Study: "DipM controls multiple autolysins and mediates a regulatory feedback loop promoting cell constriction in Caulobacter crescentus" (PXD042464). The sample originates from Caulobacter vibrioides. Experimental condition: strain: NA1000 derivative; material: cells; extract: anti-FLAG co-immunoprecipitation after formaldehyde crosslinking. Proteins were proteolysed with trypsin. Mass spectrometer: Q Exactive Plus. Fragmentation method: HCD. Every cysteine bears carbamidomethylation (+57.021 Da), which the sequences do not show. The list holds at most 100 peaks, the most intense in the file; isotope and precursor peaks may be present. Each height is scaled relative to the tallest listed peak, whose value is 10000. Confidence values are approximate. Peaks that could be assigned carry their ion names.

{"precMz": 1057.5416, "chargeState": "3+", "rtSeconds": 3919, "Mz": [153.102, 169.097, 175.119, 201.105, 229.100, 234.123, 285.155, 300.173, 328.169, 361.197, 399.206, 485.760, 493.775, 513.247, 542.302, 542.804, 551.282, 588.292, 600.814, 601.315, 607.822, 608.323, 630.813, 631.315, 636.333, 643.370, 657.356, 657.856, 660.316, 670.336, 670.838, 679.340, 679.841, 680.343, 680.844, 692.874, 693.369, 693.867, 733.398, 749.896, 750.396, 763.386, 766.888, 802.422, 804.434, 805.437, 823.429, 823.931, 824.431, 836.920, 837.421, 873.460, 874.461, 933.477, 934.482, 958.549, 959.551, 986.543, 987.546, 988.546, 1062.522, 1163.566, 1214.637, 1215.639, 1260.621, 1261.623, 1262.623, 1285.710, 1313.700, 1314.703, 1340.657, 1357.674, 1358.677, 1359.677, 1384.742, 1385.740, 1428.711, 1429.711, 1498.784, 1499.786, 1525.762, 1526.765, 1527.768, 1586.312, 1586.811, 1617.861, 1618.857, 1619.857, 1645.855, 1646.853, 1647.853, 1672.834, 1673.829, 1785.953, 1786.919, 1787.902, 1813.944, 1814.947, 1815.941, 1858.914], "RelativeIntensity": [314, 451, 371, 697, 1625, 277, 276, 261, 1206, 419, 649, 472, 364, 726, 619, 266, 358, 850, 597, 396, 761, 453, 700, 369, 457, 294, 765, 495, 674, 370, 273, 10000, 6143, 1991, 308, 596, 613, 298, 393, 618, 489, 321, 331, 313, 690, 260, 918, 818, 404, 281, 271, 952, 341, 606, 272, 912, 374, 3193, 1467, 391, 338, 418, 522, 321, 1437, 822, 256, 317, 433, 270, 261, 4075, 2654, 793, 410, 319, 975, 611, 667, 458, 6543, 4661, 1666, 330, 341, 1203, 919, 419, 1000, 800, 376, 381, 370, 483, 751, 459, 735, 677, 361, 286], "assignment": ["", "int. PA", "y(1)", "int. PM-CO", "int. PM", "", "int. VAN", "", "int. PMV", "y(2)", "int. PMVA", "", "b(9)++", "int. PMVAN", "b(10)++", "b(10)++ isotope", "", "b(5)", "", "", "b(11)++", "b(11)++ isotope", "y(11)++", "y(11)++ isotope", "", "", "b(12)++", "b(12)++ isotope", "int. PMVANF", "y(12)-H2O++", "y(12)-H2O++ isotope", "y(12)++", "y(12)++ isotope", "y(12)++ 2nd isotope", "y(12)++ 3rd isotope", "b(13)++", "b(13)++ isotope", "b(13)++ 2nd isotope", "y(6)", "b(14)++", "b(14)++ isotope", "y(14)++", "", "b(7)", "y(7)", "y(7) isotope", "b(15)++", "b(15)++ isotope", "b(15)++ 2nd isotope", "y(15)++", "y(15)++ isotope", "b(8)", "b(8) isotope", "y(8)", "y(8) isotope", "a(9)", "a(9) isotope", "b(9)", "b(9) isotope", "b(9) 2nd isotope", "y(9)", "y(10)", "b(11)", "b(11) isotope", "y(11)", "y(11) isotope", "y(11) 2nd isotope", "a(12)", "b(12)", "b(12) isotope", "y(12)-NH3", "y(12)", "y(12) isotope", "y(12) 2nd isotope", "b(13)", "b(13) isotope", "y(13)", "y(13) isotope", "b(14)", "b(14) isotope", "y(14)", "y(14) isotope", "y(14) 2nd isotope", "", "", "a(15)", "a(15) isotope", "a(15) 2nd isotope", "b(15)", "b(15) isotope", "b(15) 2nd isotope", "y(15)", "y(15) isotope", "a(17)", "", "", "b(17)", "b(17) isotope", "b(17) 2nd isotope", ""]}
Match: RKGMDTLALPMVANFPAPPTEEASTAIWR [near certain]
Monoisotopic mass: 3169.6053 Da
Explained intensity: 93%
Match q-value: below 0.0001
Protein match: Soluble lytic murein transglycosylase SdpA (sdpA, A0A0H3C7P1)
Species: Caulobacter vibrioides
Precursor neutral mass: 3169.603 Da
Stretches of unproven order: R1-D5, T6-L7, S24-I27